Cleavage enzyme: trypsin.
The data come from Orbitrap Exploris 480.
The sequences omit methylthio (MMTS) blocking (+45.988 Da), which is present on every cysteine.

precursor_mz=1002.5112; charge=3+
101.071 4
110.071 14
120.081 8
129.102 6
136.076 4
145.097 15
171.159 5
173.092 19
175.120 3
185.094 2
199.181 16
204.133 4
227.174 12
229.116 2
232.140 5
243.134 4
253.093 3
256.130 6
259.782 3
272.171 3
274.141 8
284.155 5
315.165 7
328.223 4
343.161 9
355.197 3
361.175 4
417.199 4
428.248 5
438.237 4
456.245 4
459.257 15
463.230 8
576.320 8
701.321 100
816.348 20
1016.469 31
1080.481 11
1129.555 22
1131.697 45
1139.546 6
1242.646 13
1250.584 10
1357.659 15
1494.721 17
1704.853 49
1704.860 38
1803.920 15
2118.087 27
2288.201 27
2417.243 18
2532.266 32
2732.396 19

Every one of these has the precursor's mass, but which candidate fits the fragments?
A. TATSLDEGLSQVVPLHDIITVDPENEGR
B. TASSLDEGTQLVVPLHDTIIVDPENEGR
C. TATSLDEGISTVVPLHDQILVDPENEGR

Option A. Tally of matched b and y ions: 19 for A, 10 for B and 12 for C.

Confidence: secure, 99%
Annotated peaks:
mz,ion
175.120,y1
232.140,y2
701.321,y6
816.348,y7
1016.469,y9
1129.555,y10
1242.646,y11
1357.659,y12
1494.721,y13
1704.853,y15
1803.920,y16
2118.087,y19
2288.201,y21
2417.243,y22
2532.266,y23
2732.396,y25
173.092,b2
274.141,b3
361.175,b4
256.130,b3-18
343.161,b4-18
456.245,b5-18
145.097,a2
253.093,internal HD
315.165,internal SQV
328.223,internal IIT
417.199,internal TSLD
463.230,internal PLHD
101.071,immonium Q
110.071,immonium H